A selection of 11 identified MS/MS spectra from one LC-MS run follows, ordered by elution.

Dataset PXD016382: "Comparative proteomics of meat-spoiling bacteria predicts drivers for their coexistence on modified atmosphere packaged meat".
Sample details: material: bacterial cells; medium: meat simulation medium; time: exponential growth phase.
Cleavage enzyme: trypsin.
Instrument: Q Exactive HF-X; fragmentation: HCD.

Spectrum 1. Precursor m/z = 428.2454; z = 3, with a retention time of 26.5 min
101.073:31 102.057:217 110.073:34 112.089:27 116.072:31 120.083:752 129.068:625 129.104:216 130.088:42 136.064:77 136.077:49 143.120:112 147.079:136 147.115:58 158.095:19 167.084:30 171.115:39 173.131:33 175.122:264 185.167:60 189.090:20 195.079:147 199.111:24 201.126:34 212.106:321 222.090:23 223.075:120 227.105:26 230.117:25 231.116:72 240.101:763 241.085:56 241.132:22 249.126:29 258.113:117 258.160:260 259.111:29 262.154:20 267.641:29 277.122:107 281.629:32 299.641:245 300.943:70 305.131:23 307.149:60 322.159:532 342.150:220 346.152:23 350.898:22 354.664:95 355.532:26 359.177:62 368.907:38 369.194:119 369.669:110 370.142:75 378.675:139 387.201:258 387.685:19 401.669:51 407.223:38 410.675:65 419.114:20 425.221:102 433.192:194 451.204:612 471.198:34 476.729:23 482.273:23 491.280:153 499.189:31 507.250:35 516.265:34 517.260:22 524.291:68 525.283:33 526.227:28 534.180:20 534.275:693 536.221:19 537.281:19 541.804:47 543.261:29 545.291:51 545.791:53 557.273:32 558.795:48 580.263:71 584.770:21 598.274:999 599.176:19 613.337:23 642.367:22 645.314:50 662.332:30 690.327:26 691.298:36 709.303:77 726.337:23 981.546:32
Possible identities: {"LSTPEIHKTEK": 0.90}
Mass error: +16.7 ppm | Order not fixed by the main ion series: L1-S2, P4-I6, H7-E10
Peak identities:
ion	m/z
immonium E	102.057
y1-H2O	129.104
y8++	491.280
y1	147.115
y9++	541.804
y1-NH3	130.088
b2	201.126
immonium H	110.073
a2	173.131
y8	981.546
y8-H2O++	482.273
y5	642.367

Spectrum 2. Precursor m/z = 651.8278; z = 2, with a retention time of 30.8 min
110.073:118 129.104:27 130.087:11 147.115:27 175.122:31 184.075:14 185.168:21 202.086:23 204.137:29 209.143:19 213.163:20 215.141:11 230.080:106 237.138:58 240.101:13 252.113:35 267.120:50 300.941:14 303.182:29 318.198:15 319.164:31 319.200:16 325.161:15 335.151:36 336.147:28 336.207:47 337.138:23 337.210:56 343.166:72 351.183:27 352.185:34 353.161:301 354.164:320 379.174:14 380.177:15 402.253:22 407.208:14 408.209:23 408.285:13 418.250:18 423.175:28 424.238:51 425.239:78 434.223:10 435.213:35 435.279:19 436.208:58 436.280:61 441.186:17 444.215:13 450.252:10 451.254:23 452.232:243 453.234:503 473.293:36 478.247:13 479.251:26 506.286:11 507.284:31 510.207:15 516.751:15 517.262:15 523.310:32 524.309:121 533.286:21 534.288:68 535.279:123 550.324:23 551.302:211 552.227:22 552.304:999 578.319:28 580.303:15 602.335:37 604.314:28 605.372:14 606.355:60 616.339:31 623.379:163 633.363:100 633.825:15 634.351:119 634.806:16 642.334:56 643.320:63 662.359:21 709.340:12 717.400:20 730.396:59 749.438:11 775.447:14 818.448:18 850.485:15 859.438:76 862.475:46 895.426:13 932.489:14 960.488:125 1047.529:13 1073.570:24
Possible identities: {"NDLTEQEAVQR": 0.90}
Mass error: +15.3 ppm | Order not fixed by the main ion series: N1-D2
Peak identities:
ion	m/z
y8	960.488
b2	230.080
y7	859.438
b3	343.166
p-NH3++	643.320
y6	730.396
y5	602.335
y4	473.293
y1	175.122
y2	303.182
y9	1073.570
a2	202.086
y3	402.253
b4	444.215

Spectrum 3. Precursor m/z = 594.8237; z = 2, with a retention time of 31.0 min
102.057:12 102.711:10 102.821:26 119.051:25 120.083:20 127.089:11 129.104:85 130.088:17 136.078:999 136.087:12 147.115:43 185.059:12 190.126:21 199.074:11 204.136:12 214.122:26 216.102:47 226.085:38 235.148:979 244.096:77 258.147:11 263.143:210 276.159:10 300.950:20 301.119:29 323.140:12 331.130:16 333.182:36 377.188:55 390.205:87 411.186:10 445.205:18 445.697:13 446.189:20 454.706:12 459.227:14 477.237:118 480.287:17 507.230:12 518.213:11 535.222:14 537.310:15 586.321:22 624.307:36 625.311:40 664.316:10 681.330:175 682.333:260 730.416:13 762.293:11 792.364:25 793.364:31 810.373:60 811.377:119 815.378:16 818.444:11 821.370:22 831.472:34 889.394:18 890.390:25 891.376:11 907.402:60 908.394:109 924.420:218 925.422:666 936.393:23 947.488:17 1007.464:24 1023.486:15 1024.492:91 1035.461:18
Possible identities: {"DNKTDLINAGK": 0.90}
Mass error: +15.3 ppm | Order not fixed by the main ion series: D5-A9
Peak identities:
ion	m/z
y1-H2O	129.104
y1	147.115
y8	831.472
y1-NH3	130.088
y9++	480.287
y10++	537.310
b4	459.227
y7	730.416
y2	204.136
y3-NH3	258.147
Likely also present: YVNEGFSGGEK [z=2] - b2 263.143, y2 276.159, y3 333.182, b3 377.188, y4 390.205, y5 477.237, y6 624.307, y7 681.330, y8 810.373, y9 924.420, y10 1023.486

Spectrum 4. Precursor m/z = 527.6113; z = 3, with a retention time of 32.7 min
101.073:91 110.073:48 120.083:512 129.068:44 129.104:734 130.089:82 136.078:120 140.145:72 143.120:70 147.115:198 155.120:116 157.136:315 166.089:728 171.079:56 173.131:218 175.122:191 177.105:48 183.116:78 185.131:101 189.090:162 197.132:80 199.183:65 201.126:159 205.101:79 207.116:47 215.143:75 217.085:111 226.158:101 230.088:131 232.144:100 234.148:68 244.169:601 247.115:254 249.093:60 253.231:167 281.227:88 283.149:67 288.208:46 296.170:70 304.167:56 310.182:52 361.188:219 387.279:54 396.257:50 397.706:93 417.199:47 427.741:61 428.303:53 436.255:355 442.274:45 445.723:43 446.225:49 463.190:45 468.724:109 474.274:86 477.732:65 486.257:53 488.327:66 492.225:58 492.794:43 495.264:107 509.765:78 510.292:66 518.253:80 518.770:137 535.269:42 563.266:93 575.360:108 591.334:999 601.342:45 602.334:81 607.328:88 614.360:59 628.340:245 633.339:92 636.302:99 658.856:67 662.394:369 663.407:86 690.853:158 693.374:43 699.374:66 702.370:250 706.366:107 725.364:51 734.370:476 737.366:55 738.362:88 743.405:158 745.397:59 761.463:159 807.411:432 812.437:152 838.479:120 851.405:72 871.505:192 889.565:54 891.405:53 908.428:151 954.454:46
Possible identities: {"LSDM(+15.99)NDKVSSTVIR": 0.99}
Mass error: +15.5 ppm | Order not fixed by the main ion series: N5-D6
Peak identities:
ion	m/z
y13++	734.370
y6	662.394
y13-CH4SO++	702.370
a2	173.131
y1	175.122
y7	761.463
b2	201.126
y12++	690.853
y5	575.360
y11++	633.339
b2-H2O	183.116
y12-CH4SO++	658.856
y4	488.327
y3	387.279
y8	889.565
y13-H2O++	725.364
y2	288.208
y11-CH4SO++	601.342
b4	463.190

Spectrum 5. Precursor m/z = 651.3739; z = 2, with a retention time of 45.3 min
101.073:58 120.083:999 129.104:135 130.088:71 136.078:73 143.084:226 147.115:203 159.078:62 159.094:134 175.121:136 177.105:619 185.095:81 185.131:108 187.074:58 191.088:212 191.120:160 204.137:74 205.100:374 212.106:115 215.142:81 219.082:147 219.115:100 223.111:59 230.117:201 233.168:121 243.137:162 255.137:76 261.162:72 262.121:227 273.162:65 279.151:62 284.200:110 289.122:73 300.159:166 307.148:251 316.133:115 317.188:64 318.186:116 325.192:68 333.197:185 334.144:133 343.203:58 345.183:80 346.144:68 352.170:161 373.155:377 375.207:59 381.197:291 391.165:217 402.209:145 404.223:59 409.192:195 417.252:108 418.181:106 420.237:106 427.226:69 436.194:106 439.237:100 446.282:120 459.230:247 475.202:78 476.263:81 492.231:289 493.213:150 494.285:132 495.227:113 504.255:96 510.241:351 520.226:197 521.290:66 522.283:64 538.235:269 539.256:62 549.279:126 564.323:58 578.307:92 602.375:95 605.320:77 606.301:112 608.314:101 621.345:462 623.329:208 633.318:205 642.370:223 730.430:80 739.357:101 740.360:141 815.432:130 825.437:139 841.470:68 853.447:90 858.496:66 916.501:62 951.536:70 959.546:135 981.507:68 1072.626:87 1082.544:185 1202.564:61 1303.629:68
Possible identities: {"QTLTQQGVLWK": 0.99}
Mass error: +14.8 ppm | Order not fixed by the main ion series: Q1-T2, G7-V8
Peak identities:
ion	m/z
p-H2O++	642.370
y1	147.115
b2	230.117
y2	333.197
y8	959.546
y1-H2O	129.104
immonium W	159.094
y3	446.282
b2-H2O	212.106
y5	602.375
y9	1072.626
y6	730.430
y1-NH3	130.088
b9-H2O	951.536
b4-NH3	427.226
b3-H2O	325.192
y7-NH3	841.470
y7	858.496
b3	343.203
a1	101.073

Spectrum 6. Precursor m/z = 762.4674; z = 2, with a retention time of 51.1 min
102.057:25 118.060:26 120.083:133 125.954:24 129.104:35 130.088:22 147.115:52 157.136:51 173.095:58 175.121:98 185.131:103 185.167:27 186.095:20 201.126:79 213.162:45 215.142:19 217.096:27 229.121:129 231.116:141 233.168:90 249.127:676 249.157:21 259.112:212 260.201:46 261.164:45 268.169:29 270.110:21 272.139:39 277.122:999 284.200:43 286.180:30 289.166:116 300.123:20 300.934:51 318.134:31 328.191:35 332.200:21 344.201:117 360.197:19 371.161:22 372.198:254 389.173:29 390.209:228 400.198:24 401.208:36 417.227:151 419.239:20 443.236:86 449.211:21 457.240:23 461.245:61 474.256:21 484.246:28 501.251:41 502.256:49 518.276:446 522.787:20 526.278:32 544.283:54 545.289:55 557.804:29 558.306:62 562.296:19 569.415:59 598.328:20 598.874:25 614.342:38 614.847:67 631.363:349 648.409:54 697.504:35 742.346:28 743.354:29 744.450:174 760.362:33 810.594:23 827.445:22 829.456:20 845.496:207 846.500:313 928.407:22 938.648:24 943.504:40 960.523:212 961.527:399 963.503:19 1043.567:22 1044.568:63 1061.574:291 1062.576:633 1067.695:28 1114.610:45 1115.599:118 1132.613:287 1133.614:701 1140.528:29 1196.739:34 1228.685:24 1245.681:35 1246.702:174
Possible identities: {"DIVEEQLKPLVIK": 0.90}
Mass error: +15.2 ppm | Order not fixed by the main ion series: D1-I2, P9-V11
Peak identities:
ion	m/z
b9-NH3++	518.276
b2	229.121
a2	201.126
y5	569.415
y11++	648.409
y1	147.115
y2	260.201
y1-H2O	129.104
b3	328.191
y6	697.504
y10	1196.739
y9	1067.695
y10++	598.874
immonium E	102.057
y8	938.648
y7	810.594
b4	457.240
y1-NH3	130.088
Likely also present: EFIATDTLLTQNR [z=2] - y1 175.121, b2 277.122, y2 289.166, b3 390.209, y3 417.227, b4 461.245, b5 562.296, y5 631.363, y6 744.450, y7 845.496, y8 960.523, y9 1061.574, y10 1132.613

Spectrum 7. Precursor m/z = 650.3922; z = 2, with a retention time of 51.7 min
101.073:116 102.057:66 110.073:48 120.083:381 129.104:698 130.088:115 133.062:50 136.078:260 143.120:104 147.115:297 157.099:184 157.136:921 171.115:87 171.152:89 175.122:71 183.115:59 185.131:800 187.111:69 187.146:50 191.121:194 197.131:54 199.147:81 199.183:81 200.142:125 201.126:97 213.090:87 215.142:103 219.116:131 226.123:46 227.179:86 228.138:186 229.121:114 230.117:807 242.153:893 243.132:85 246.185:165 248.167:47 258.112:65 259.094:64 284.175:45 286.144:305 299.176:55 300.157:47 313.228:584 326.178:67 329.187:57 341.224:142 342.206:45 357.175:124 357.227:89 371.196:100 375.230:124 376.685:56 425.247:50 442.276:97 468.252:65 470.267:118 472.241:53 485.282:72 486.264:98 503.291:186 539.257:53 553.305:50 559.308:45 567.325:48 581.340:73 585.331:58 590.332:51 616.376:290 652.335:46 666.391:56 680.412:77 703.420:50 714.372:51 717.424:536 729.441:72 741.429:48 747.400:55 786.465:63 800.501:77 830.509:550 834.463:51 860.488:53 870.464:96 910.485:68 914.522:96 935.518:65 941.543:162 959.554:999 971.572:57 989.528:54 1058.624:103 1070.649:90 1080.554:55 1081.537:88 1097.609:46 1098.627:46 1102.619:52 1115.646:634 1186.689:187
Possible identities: {"LAGVELTLQEVK": 0.99}
Mass error: +19.4 ppm | Order not fixed by the main ion series: none
Peak identities:
ion	m/z
y8	959.554
a2	157.136
b3	242.153
QE-CO internal	230.117
b2	185.131
y1-H2O	129.104
y10	1115.646
a4	313.228
y7	830.509
y6	717.424
GVE internal	286.144
y1	147.115
y5	616.376
y11	1186.689
y4	503.291
AGV internal	228.138
GV internal	157.099
y2	246.185
y8-H2O	941.543
b4	341.224
y3	375.230
b5	470.267
immonium Q	101.073
y1-NH3	130.088
VE internal	229.121
y9	1058.624
LT internal	215.142
LQE internal	371.196
y4-NH3	486.264
VE-CO internal	201.126
y4-H2O	485.282
immonium E	102.057
QE internal	258.112
y11-NH3++	585.331
b7-H2O	666.391
LT-H2O internal	197.131
LT-CO internal	187.146
y10-NH3	1098.627
VEL internal	342.206

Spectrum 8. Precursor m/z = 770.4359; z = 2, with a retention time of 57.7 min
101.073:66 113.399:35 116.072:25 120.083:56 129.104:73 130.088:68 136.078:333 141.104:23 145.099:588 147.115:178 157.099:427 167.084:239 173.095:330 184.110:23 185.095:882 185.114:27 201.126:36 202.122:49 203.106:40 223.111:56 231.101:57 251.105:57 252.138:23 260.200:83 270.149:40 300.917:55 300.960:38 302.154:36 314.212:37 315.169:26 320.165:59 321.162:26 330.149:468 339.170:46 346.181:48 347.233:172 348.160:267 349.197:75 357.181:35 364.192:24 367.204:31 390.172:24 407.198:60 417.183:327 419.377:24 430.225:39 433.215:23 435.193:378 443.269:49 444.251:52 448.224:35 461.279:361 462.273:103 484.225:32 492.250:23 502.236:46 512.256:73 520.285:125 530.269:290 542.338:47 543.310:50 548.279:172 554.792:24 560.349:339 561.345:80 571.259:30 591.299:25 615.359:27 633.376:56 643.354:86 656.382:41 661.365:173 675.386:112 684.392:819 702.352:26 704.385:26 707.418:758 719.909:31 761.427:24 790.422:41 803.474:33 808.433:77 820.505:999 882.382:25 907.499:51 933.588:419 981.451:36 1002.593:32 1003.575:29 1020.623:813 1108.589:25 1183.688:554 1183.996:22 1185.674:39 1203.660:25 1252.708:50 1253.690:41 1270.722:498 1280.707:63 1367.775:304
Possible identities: {"TAPSYSILFVNSIK": 0.99}
Mass error: +14.8 ppm | Order not fixed by the main ion series: none
Peak identities:
ion	m/z
y7	820.505
PS internal	185.095
y12++	684.392
y9	1020.623
y6	707.418
a2	145.099
y10	1183.688
y11	1270.722
PSY-H2O internal	330.149
PS-CO internal	157.099
y8	933.588
PSYS internal	435.193
y4	461.279
y5	560.349
immonium Y	136.078
b2	173.095
y12	1367.775
PSY internal	348.160
PS-H2O internal	167.084
y1	147.115
PSYSIL internal	661.365
y3	347.233
PSYSI internal	548.279
y12-H2O++	675.386
y2	260.200
y1-H2O	129.104
y1-NH3	130.088
SY internal	251.105
SY-CO internal	223.111
immonium F	120.083
y4-NH3	444.251
y11-H2O	1252.708
y4-H2O	443.269
YSI-H2O internal	346.181
y5-H2O	542.338
b4-H2O	339.170
b5-H2O	502.236
y11-NH3	1253.690
b3	270.149
SIL internal	314.212
SI internal	201.126
FVNS internal	448.224
b4	357.181
y7-NH3	803.474
y13++	719.909
b7-H2O	702.352
NSI internal	315.169
p-H2O++	761.427
YSI internal	364.192
b3-H2O	252.138

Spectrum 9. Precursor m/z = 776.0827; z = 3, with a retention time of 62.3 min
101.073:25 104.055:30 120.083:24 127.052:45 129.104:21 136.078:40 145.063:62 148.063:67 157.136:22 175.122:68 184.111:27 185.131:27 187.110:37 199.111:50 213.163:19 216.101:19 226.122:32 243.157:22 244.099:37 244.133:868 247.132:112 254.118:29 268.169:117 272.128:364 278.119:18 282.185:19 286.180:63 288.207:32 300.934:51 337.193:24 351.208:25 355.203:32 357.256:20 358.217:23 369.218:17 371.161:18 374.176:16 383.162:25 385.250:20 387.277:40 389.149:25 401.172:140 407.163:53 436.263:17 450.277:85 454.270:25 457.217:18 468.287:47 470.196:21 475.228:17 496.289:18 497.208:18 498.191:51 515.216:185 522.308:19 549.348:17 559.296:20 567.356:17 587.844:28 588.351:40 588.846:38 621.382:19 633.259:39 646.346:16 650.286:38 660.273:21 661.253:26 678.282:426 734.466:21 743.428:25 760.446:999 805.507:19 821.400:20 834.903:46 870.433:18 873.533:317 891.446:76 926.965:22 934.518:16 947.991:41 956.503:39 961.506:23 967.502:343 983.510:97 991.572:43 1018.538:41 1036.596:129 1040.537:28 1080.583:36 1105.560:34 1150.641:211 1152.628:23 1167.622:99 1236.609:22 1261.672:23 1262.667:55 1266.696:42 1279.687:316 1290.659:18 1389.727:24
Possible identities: {"AHSIIVLAEGVMSGPAFAAELDK": 0.90}
Mass error: +9.6 ppm | Order not fixed by the main ion series: A1-I5, E9-G10, P15-F17, A18-K23
Peak identities:
ion	m/z
y2-H2O	244.133
AAE internal	272.128
b20-H2O++	967.502
b10	991.572
y10	1018.538
y11	1105.560
GPA internal	226.122
immonium M	104.055
AAE-H2O internal	254.118
immonium F	120.083
y9	961.506
y12	1236.609
y1-H2O	129.104
b7	734.466
b8	805.507
b6	621.382
b5	522.308
b10++	496.289
y6	646.346

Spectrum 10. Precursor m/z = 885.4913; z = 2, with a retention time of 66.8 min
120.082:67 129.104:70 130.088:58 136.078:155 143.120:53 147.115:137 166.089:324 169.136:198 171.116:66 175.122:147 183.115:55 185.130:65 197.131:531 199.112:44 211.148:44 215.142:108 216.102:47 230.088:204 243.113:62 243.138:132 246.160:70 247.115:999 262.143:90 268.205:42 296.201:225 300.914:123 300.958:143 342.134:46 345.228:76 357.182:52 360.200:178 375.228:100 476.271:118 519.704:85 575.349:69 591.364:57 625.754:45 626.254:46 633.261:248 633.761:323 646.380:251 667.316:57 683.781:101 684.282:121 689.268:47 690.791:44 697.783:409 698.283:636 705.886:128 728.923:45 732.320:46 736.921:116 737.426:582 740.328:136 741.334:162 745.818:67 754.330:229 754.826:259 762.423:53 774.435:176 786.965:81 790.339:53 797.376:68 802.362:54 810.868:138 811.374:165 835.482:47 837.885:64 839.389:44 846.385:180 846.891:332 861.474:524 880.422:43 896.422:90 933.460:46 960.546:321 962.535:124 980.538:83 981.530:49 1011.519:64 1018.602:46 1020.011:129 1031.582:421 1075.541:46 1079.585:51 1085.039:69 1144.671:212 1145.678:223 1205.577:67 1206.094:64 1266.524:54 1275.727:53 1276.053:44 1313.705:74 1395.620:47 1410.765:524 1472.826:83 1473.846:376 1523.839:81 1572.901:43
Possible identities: {"VM(+15.99)IPSFVNQFVMTLK": 0.90}
Mass error: +24.0 ppm | Order not fixed by the main ion series: V1-M2, S5-V7, N8-F10, V11-L14
Peak identities:
ion	m/z
b2	247.115
y12	1410.765
b3-CH4SO	296.201
b3	360.200
y1	147.115
y12++	705.886
y8-H2O	962.535
y8	980.538
y13	1523.839
y11	1313.705
y1-H2O	129.104
immonium F	120.082
y1-NH3	130.088
y5	591.364
b2-CH4SO	183.115
y13++	762.423

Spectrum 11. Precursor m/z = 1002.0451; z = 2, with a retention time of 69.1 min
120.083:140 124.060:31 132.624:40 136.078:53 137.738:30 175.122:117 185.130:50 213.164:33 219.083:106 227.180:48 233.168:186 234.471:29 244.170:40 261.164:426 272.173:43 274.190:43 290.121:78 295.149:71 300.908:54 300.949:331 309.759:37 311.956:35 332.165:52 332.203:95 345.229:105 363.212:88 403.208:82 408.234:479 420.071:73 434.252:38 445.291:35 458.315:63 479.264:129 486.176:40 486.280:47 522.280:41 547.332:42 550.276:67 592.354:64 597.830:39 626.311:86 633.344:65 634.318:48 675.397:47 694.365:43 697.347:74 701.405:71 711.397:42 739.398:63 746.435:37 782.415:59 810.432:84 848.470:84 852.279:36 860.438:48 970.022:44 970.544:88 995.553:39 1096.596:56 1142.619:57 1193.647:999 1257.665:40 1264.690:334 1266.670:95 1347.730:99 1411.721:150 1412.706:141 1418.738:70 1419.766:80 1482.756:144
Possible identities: {"IFFLAM(+15.99)APTFFNEIAVR": 0.99}
Mass error: +18.5 ppm | Order not fixed by the main ion series: I1-F2, N12-E13
Peak identities:
ion	m/z
y10	1193.647
b3	408.234
b2	261.164
y11	1264.690
a2	233.168
y12	1411.721
y13	1482.756
immonium F	120.083
y1	175.122
AM(+15.99) internal	219.083
y3	345.229
y12-CH4SO	1347.730
FLA internal	332.203
y7	848.470
b7	810.432
LAM(+15.99)A internal	403.208
AM(+15.99)A internal	290.121
y6	701.405
FF internal	295.149
b5	592.354
y4	458.315
b6	739.398
y9	1096.596
LA internal	185.130
b6-CH4SO	675.397
y2	274.190
a6	711.397
y8	995.553
b7-CH4SO	746.435